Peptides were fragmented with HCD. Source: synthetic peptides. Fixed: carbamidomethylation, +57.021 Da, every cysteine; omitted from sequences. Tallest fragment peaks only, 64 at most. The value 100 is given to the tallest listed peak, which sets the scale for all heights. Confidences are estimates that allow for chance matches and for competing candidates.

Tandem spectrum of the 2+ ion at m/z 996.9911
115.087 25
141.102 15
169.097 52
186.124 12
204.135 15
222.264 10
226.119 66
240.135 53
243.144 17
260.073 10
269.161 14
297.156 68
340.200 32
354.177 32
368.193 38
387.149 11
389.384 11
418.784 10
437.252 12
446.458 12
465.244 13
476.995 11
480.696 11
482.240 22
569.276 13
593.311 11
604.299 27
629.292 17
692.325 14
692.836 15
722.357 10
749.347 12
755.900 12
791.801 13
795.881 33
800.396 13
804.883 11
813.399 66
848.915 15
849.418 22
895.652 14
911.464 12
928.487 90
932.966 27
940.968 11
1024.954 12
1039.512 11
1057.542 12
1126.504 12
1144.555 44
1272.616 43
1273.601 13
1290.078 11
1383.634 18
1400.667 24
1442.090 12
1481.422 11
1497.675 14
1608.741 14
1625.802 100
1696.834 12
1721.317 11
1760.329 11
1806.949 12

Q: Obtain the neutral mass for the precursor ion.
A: Using (m/z − 1.00728) × 2, the mass is 1991.968 Da.

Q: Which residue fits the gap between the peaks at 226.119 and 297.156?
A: The two peaks differ by 71.037; this matches alanine (A), residue mass 71.037.

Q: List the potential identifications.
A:
* GAPAAPQQQSEPARPSSEGK (99%)

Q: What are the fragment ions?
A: 204.135 = y2; 604.299 = y6; 928.487 = y9; 1057.542 = y10; 1144.555 = y11; 1272.616 = y12; 1400.667 = y13; 1625.802 = y15; 813.399 = y15(2+); 1696.834 = y16; 848.915 = y16(2+); 932.966 = y18(2+); 226.119 = b3; 297.156 = b4; 368.193 = b5; 465.244 = b6; 593.311 = b7; 849.418 = b9; 186.124 = y2-H2O; 911.464 = y9-NH3; 1039.512 = y10-H2O; 1383.634 = y13-NH3; 692.325 = y13-NH3(2+); 1608.741 = y15-NH3; 804.883 = y15-NH3(2+); 269.161 = a4; 340.200 = a5; 437.252 = a6; 141.102 = int AP-CO; 169.097 = int AP; 240.135 = int APA; 354.177 = int PQQ; 482.240 = int PQQQ

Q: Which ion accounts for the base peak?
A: m/z 1625.802, ion y15, the last 15 residues (PQQQSEPARPSSEGK), charge 1+.

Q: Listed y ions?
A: y2, y6, y9, y10, y11, y12, y13, y15, y16 and y18.